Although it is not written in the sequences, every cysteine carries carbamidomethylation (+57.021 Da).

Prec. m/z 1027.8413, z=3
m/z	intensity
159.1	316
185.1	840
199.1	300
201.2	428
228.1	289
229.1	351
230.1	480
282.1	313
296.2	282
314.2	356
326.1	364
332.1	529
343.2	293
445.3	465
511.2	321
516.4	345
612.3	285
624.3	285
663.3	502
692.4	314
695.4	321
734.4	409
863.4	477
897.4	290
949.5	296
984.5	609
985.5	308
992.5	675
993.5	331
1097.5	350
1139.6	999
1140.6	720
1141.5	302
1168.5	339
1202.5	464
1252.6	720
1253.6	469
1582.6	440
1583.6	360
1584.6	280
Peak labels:
  185.1 y1 +R[Label:13C(6)15N(4)]
  332.1 y2 +F
  445.3 y3 +I
  516.4 y4 +A
  663.3 y5 +F
  734.4 y6 +A
  863.4 y7 +E
  992.5 y8 +E
  1139.6 y9 +F
  1252.6 y10 +L
  1582.6 y13 +SNE
  229.1 b2 +LD
  343.2 b3 +N
  692.4 b6 +YDA
  1202.5 b11
  314.2 y2-H2O
  326.1 b3-NH3
  201.2 a2
  993.5 y8 isotope
  1140.6 y9 isotope
  1253.6 y10 isotope
  1583.6 y13 isotope
First choice: LDNYDAPDIANIAISNELFEEAFAIFR[Label:13C(6)15N(4)] (99%)
PTMs: a heavy SILAC label on R27
Calculated monoisotopic mass: 3080.5007 Da
Explained intensity: 65%
Protein: Clathrin heavy chain 1 (CLTC, Q00610)
Protein's organism: Homo sapiens

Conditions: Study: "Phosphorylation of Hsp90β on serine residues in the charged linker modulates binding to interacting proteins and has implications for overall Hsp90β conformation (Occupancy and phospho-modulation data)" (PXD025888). Sample source (organism): Homo sapiens. Acquisition was done on Orbitrap Fusion. Expect fragment mass errors of up to 0.5 m/z.